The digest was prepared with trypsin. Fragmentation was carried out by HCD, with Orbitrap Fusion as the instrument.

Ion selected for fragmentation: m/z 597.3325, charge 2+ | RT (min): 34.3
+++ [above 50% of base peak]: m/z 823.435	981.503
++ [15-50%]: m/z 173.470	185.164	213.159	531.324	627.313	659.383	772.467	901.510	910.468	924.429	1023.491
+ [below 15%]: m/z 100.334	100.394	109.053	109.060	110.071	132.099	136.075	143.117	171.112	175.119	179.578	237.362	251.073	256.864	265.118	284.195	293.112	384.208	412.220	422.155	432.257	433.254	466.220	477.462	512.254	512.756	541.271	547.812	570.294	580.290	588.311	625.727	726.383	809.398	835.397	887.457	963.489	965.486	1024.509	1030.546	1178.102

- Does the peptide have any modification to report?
  Negative.

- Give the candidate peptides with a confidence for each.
  VIASPVGPYYK (confident)

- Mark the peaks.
    136.075 imm(Y)
  185.164 a2
  213.159 b2
  284.195 b3
  412.220 y7++
  570.294 y4
  627.313 y5
  726.383 y6
  823.435 y7
  910.468 y8
  963.489 y9-H2O
  981.503 y9

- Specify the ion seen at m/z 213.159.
  The ion at m/z 213.159 is b2, corresponding to the first 2 residues (VI), charge 1+.